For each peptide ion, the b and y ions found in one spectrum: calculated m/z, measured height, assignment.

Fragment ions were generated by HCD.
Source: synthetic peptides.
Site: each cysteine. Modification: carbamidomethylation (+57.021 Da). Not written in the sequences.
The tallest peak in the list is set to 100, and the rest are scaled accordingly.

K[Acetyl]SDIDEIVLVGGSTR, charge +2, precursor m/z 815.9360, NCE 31
175.1190 6 y1
258.1448 32 b2
276.1666 3 y2
363.1987 2 y3
373.1718 72 b3
420.2201 12 y4
477.2416 100 y5
486.2558 15 b4
576.3100 50 y6
601.2828 13 b5
689.3940 72 y7
730.3254 15 b6
788.4625 86 y8
843.4094 9 b7
901.5466 43 y9
942.4778 8 b8
1030.5891 40 y10
1055.5619 1 b9
1145.6161 92 y11
1258.7002 21 y12
1373.7271 34 y13
1460.7592 21 y14

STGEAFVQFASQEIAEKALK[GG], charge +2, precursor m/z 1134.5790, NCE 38
189.0870 19 b2
246.1084 9 b3
261.1557 100 y1
374.2398 76 y2
375.1510 28 b4
445.2769 37 y3
446.1881 39 b5
573.3719 92 y4
593.2566 31 b6
692.3250 12 b7
702.4145 42 y5
773.4516 72 y6
820.3835 8 b8
886.5356 22 y7
967.4520 6 b9
1004.5048 9 b19 2+
1230.6688 26 y10
1301.7059 26 y11
1448.7744 20 y12
1675.9014 8 y14

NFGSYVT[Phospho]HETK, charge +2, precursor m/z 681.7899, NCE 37
147.1128 32 y1
248.1605 49 y2
262.1186 100 b2
319.1401 32 b3
377.2031 17 y3
479.2075 6 y7 2+
514.2620 62 y4
1044.4398 6 y8
1101.4612 14 y9

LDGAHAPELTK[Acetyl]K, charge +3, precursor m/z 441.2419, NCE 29
147.1128 12 y1
229.1183 14 b2
247.6215 5 b5 2+
283.1401 1 b6 2+
317.2183 23 y2
379.2263 17 y6 2+
418.2660 22 y3
483.2744 37 y8 2+
494.2358 5 b5
518.7929 3 y9 2+
531.3501 19 y4
547.3036 44 y10 2+
565.2729 5 b6
604.8171 89 y11 2+
660.3926 9 y5
757.4454 100 y6
791.3682 8 b8
828.4825 40 y7
965.5414 5 y8

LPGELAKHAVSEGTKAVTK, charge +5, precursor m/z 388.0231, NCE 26
147.1128 35 y1
209.6366 2 y4 2+
211.1441 6 b2
248.1605 29 y2
268.1656 2 b3
273.6841 6 y5 2+
282.8326 3 b8 3+
307.5064 2 y9 3+
324.2080 5 y6 2+
347.2289 11 y3
352.7187 49 y7 2+
397.2082 24 b4
409.8946 100 y12 3+
411.5593 4 b12 3+
417.2400 8 y8 2+
418.2660 36 y4
423.7452 5 b8 2+
452.5929 7 y13 3+
459.2638 14 b9 2+
460.7560 67 y9 2+
476.2719 14 y14 3+
508.7980 2 b10 2+
510.2922 22 b5
513.9666 28 y15 3+
545.8088 41 y11 2+
556.9808 13 y16 3+
575.9880 84 y17 3+
597.3317 6 b18 3+
614.3383 32 y12 2+
645.3461 2 b13 2+
647.4086 2 y6
678.3857 4 y13 2+
704.4301 15 y7
713.9042 6 y14 2+
770.4463 5 y15 2+
833.4727 4 y8
920.5048 14 y9
1019.5732 3 y10
1090.6102 2 y11

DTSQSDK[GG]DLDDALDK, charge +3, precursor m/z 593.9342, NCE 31
147.1128 25 y1
217.0819 54 b2
262.1397 49 y2
375.2238 19 y3
395.2031 4 y7 2+
432.1725 4 b4
446.2609 29 y4
519.2045 4 b5
561.2878 36 y5
573.7855 20 y9 2+
631.2990 11 y10 2+
674.8150 41 y11 2+
676.3148 100 y6
738.8442 5 y12 2+
782.3603 50 y13 2+
789.3989 47 y7
904.4258 62 y8
991.3963 9 b8
1146.5637 8 y9
1261.5907 5 y10
1348.6227 14 y11

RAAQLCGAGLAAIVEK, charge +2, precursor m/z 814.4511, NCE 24
147.1128 33 y1
276.1554 67 y2
375.2238 67 y3
535.2822 67 b11 2+
570.8008 100 b12 2+
627.3428 33 b13 2+
1140.5942 67 b12
1253.6783 67 b13
1352.7467 33 b14

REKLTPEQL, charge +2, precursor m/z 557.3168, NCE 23
132.1019 3 y1
260.1605 21 y2
286.1510 2 b2
363.2189 2 b6 2+
389.2031 2 y3
414.2459 4 b3
427.7402 11 b7 2+
486.2558 53 y4
491.7694 100 b8 2+
527.3300 12 b4
587.3035 11 y5
628.3777 55 b5
725.4304 2 b6
854.4730 38 b7

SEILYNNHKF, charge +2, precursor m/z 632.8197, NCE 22
217.0819 73 b2
294.1812 17 y2
330.1660 78 b3
431.2401 7 y3
443.2500 28 b4
468.2403 19 y7 2+
524.7823 79 y8 2+
550.2802 28 b9 2+
606.3134 19 b5
659.3260 33 y5
822.3893 100 y6
935.4734 95 y7
971.4581 15 b8
1048.5575 33 y8

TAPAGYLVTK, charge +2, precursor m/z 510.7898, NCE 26
173.0921 6 b2
424.7475 100 y8 2+
680.3978 6 y6
751.4349 5 y7
848.4876 13 y8

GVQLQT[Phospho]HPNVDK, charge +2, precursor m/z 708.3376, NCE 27
147.1128 21 y1
157.0972 14 b2
262.1397 29 y2
285.1557 68 b3
361.2082 9 y3
398.2398 19 b4
475.2511 4 y4
526.2984 6 b5
566.2634 16 y9 2+
572.3038 100 y5
630.2927 14 y10 2+
635.2848 2 b11 2+
679.8268 7 y11 2+
709.3628 27 y6
844.3713 20 b7
890.3768 11 y7
1018.4354 12 y8
1055.4670 6 b9
1131.5194 33 y9
1154.5354 19 b10
1269.5624 17 b11

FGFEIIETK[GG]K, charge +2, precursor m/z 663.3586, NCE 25
147.1128 7 y1
205.0972 9 b2
352.1656 18 b3
389.2507 7 y2
481.2082 40 b4
487.7795 2 y7 2+
490.2984 21 y3
561.3137 31 y8 2+
589.8244 12 y9 2+
594.2922 37 b5
619.3409 52 y4
707.3763 14 b6
732.4250 100 y5
836.4189 7 b7
845.5091 54 y6
937.4666 2 b8
974.5517 36 y7
1121.6201 7 y8
1178.6416 8 y9
1179.6045 8 b9

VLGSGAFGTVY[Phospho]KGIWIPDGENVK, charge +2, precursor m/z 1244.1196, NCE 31
246.1812 2 y2
360.2242 6 y3
485.2718 2 b6
546.2882 29 y5
632.3402 2 b7
659.3156 2 b13 2+
661.3151 3 y6
758.3679 100 y7
790.4094 2 b9
871.4520 21 y8
889.4778 4 b10
928.4531 3 y16 2+
1001.9874 3 y17 2+
1057.5312 16 y9
1132.5074 3 b11
1138.0433 9 y21 2+
1194.5854 3 y22 2+
1227.6368 11 y11
1317.6239 5 b13
1355.7318 4 y12
1430.7079 4 b14
1598.7615 3 y13
1729.8713 7 b16

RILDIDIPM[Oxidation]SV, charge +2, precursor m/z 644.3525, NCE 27
118.0863 1 y1
205.1183 10 y2
352.1537 3 y3
383.2765 1 b3
420.2529 2 b7 2+
449.2065 70 y4
468.7793 3 b8 2+
498.3035 6 b4
562.2905 2 y5
611.3875 4 b5
726.4145 56 b6
839.4985 100 b7
1083.5867 9 b9